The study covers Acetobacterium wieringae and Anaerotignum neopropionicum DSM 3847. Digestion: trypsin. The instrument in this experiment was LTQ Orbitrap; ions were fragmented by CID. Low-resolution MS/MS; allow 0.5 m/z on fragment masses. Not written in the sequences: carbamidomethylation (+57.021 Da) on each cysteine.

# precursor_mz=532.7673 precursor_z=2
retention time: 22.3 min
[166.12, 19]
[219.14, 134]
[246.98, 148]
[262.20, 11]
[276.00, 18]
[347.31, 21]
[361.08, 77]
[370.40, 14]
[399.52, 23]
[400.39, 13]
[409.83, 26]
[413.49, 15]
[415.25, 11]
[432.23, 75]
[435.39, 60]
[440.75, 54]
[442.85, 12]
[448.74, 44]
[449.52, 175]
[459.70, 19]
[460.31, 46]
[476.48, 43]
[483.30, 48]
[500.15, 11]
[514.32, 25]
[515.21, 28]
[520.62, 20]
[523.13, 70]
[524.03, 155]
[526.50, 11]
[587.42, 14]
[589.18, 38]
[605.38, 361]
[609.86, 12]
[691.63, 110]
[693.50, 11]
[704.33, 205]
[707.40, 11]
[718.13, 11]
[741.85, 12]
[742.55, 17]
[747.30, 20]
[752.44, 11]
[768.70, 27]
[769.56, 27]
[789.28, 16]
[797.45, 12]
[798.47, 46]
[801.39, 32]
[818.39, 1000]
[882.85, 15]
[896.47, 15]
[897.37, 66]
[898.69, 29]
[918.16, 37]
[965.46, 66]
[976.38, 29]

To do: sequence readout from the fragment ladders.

The 2+ precursor ion, m/z 532.7673, has neutral mass 1063.520 Da.

y series, read from the C-terminus, starting from water plus a proton (19.018):
y(n) 347.31: +328.29 = residues not identified by this step
y(n) 605.38: +258.07 = possibly E + E
y(n) 704.33: +98.95 = V
y(n) 818.39: +114.06 = N
y(n) 965.46: +147.07 = F
Gap between the last y ion and the whole peptide (MH+): 99.07 = V

From the N-terminus, the b series, with one proton (1.007) as its origin:
b2 246.98: +245.97 = a gap that could be D + M, or F + V, or M(+15.99) + V
b3 361.08: +114.10 = N
b4 460.31: +99.23 = V
b5 589.18: +128.87 = E

The complement of y 347.31 lies 129.04 from b 589.18: E

Putting the steps together: VFNVEE[gap 328.29]. This is not a full sequence.

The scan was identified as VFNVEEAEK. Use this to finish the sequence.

The gap of 328.29 is AEK, calculated 328.175.
Whole peptide: calculated 1063.519 Da, measured 1063.520.

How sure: high, 99%
Matched peaks:
- 219.14: a2
- 246.98: b2
- 347.31: y3
- 361.08: b3
- 409.83: y7++
- 432.23: a4
- 460.31: b4
- 483.30: y8++
- 524.03: prec-H2O++
- 589.18: b5
- 605.38: y5
- 704.33: y6
- 801.39: y7-NH3
- 818.39: y7
- 965.46: y8